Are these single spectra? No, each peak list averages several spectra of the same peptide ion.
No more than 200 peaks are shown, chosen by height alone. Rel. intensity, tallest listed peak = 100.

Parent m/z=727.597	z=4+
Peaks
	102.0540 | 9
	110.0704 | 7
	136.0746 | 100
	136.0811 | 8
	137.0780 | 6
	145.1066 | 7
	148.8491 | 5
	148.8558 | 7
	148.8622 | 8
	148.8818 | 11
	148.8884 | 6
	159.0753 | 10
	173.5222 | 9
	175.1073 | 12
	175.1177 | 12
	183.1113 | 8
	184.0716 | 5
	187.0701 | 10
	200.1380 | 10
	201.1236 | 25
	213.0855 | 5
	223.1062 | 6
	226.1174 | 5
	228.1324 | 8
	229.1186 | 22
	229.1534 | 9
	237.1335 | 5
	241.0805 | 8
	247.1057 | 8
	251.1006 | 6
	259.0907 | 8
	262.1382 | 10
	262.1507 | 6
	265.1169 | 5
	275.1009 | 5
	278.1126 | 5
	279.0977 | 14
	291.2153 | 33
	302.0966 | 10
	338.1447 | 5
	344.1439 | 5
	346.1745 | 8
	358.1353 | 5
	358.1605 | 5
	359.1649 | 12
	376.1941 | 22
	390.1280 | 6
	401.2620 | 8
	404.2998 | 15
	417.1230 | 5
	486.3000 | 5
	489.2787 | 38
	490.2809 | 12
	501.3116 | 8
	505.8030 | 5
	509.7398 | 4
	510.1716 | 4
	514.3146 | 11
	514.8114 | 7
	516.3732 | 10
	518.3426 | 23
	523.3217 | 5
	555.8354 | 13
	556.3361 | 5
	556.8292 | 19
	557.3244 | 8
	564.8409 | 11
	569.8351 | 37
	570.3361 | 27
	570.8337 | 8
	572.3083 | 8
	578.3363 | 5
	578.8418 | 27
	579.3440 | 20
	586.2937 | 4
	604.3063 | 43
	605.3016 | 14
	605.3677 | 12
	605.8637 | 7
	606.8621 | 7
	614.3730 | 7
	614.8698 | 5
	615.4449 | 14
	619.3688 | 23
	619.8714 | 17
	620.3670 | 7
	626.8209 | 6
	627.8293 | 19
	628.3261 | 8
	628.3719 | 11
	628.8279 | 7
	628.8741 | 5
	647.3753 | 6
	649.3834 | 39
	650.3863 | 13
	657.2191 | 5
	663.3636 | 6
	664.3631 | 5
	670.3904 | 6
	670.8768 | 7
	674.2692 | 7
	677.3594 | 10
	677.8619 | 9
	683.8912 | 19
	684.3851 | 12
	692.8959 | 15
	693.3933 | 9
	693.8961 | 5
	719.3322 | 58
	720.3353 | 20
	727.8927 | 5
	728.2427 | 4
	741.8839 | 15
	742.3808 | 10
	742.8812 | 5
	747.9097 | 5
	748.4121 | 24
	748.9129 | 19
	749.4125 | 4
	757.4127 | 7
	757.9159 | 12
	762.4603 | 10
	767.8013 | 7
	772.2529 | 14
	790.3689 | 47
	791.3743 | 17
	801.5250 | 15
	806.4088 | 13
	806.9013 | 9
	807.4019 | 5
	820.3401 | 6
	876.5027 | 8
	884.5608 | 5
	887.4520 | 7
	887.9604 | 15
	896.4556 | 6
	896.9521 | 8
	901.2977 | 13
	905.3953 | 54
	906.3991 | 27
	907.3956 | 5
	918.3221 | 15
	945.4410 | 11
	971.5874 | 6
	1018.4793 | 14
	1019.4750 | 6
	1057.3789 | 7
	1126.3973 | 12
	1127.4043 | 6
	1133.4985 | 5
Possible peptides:
1) [iTRAQ4plex]-VK[iTRAQ4plex]VWTS[Phospho]GQVEEYDLDADDINSR (confidence 65%)
2) [iTRAQ4plex]-VK[iTRAQ4plex]VWT[Phospho]SGQVEEYDLDADDINSR (confidence 35%)
Peak identities under the best match: {"102.0540": "immonium E", "136.0746": "immonium Y", "137.0780": "immonium Y+i", "145.1066": "tag ion", "159.0753": "int DA-28", "175.1177": "y1", "187.0701": "int DA", "200.1380": "int QV-28", "201.1236": "int VE-28", "228.1324": "int QV", "229.1186": "int VE", "241.0805": "int EE-18", "251.1006": "int YD-28", "259.0907": "int EE", "262.1507": "y2", "279.0977": "int YD", "302.0966": "int DAD", "344.1439": "int DLD", "358.1605": "int VEE", "359.1649": "y3-17", "376.1941": "y3", "401.2620": "b4^2", "417.1230": "int DADD", "486.3000": "b6-98^2", "489.2787": "y4", "490.2809": "y4+i", "509.7398": "y9^2", "516.3732": "b2", "578.8418": "b8-98^2", "579.3440": "b8-98^2+i", "586.2937": "y5-18", "604.3063": "y5", "605.3016": "y5+i", "615.4449": "b3", "627.8293": "b8^2", "628.3261": "b8^2+i", "628.3719": "b9-98^2", "628.8279": "b8^2+2i", "628.8741": "b9-98^2+i", "677.3594": "b9^2", "677.8619": "b9^2+i", "692.8959": "b10-98^2", "693.3933": "b10-98^2+i", "693.8961": "b10-98^2+2i", "719.3322": "y6", "720.3353": "y6+i", "741.8839": "b10^2", "742.3808": "b10^2+i", "742.8812": "b10^2+2i", "757.4127": "b11-98^2", "757.9159": "b11-98^2+i", "790.3689": "y7", "791.3743": "y7+i", "801.5250": "b4", "806.4088": "b11^2", "806.9013": "b11^2+i", "807.4019": "b11^2+2i", "884.5608": "b5-18", "896.4556": "b13-98^2", "896.9521": "b13-98^2+i", "905.3953": "y8", "906.3991": "y8+i", "907.3956": "y8+2i", "945.4410": "b13^2", "971.5874": "b6-98", "1018.4793": "y9", "1019.4750": "y9+i", "1133.4985": "y10"}

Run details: The specimen is from Plasmodium falciparum. Tandem mass spectra were obtained by HCD.